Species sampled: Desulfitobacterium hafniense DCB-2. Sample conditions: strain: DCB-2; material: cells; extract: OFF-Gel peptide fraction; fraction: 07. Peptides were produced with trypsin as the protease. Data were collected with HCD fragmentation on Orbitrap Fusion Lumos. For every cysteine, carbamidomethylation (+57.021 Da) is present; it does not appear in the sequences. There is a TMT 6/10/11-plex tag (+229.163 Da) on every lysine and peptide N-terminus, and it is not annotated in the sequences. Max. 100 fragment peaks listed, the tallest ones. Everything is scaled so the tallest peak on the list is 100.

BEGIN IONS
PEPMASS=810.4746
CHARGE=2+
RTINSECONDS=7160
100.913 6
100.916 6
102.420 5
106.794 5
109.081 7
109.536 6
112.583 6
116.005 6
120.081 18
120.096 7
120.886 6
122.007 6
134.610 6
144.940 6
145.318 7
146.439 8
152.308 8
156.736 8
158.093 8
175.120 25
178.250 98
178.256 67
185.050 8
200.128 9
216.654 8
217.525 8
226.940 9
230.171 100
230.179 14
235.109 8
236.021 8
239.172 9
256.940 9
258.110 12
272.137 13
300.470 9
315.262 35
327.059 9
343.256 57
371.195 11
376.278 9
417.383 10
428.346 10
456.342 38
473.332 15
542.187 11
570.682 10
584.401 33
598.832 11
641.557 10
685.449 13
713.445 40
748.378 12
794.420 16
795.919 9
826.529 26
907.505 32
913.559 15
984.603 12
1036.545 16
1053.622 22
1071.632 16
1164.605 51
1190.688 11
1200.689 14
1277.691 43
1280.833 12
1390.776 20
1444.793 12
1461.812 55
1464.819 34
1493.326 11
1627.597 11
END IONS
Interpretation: LIQEISASFLNR
Confidence: confident
Chemical formula: C70[13C]4H123N18[15N]O21; Calculated mass: 1618.9245 Da; Mass error: +6.2 ppm; Matched intensity: 52%; Cleavages seen: 9 of 11; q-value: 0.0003; Protein's organism: Desulfitobacterium hafniense; Neutral mass: 1618.935 Da; Order not fixed by the main ion series: F9-N11
Peaks accounted for: 120.081 (F immonium) | 158.093 (y1-NH3) | 175.120 (y1) | 230.171 (tag ion) | 235.109 (internal SF) | 258.110 (internal QE) | 272.137 (y2-NH3) | 315.262 (a1) | 343.256 (b1) | 371.195 (internal IQE) | 428.346 (a2) | 456.342 (b2) | 584.401 (b3) | 685.449 (a4) | 713.445 (b4) | 794.420 (y7) | 826.529 (b5) | 907.505 (y8) | 913.559 (b6) | 984.603 (b7) | 1036.545 (y9) | 1053.622 (b8-H2O) | 1071.632 (b8) | 1164.605 (y10) | 1200.689 (b9-H2O) | 1277.691 (y11)